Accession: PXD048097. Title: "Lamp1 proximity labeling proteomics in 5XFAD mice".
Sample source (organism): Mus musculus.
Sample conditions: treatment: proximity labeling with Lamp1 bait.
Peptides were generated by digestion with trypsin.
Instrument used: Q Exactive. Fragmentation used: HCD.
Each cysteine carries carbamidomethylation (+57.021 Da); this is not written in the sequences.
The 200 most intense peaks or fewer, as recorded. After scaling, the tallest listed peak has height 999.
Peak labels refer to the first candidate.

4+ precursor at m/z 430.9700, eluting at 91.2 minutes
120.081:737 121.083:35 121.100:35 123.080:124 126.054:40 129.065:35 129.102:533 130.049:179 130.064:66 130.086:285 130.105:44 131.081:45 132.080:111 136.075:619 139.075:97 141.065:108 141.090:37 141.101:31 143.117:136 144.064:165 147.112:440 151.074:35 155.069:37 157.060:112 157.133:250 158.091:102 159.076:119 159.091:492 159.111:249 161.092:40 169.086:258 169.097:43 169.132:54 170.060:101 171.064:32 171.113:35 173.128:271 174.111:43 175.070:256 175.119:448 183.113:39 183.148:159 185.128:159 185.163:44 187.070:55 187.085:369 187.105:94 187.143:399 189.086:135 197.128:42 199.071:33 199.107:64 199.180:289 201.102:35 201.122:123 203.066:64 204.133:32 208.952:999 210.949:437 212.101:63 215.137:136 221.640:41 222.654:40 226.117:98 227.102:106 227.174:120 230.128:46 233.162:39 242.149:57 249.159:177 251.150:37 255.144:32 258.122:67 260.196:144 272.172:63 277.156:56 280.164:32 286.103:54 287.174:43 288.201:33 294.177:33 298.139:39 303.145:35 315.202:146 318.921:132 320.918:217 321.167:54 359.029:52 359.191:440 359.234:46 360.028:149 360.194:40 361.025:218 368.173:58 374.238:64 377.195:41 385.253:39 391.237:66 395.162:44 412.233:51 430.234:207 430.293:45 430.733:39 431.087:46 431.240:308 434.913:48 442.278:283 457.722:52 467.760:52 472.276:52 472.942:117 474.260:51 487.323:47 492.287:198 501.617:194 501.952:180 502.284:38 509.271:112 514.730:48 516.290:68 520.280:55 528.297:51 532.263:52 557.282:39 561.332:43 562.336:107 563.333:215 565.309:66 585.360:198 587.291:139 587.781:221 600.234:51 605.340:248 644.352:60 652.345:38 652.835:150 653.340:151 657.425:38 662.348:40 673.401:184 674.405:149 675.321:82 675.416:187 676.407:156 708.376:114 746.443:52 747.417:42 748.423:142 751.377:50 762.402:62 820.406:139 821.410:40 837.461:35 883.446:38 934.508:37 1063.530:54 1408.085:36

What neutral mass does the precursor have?
The expression (m/z − 1.00728) × 4 evaluates to 1719.851 Da.

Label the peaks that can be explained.
136.075 (imm. Y), 129.102 (y1-H2O), 147.112 (y1), 130.086 (y1-NH3), 175.070 (a2), 587.781 (y9-NH3^2), 653.340 (y10^2 iso1), 652.835 (y10^2), 260.196 (y2), 820.406 (y6), 587.291 (y9-H2O^2), 391.237 (y3), 203.066 (b2), 286.103 (b3-H2O), 1063.530 (y8), 532.263 (y8^2), 528.297 (y4), 751.377 (y12-NH3^2), 821.410 (y6 iso1), 883.446 (b8-H2O)

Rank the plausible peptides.
DSTLLQDKYEHMLK - 0.99

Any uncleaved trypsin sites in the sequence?
Count: 1. Location: after K8.